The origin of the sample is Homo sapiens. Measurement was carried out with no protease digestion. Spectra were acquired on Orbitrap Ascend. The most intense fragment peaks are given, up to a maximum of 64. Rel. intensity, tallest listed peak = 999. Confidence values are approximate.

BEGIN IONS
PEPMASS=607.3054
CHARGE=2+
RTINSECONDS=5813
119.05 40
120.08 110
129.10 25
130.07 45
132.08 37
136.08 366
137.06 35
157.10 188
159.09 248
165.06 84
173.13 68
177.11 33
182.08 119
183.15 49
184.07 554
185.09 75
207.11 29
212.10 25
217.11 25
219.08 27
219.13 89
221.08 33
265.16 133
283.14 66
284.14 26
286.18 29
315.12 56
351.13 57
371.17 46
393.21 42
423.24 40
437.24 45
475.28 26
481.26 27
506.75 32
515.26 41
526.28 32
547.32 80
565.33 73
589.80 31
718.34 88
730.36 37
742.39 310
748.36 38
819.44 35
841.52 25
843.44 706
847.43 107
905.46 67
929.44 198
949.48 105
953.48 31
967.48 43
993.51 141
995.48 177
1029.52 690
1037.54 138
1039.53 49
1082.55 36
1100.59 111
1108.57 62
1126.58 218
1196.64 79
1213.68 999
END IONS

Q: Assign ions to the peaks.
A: 219.13 -> y2; 742.39 -> y6; 843.44 -> y7; 1029.52 -> y8; 515.26 -> y8++; 1126.58 -> y9; 185.09 -> b2; 371.17 -> b3; 506.75 -> y8-NH3++; 1108.57 -> y9-H2O; 157.10 -> a2; 284.14 -> internal-PW; 120.08 -> imm. F; 136.08 -> imm. Y; 159.09 -> imm. W

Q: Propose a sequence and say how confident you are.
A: SPWTGRFYSL (0.99)

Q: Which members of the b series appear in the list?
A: b2 and b3.

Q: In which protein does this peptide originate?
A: Dolichyl-diphosphooligosaccharide--protein glycosyltransferase subunit STT3A (STT3A, P46977), residues 324 to 333.

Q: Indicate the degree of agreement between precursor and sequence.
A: Taking 607.3037 as the calculated m/z, the error equals +2.9 ppm.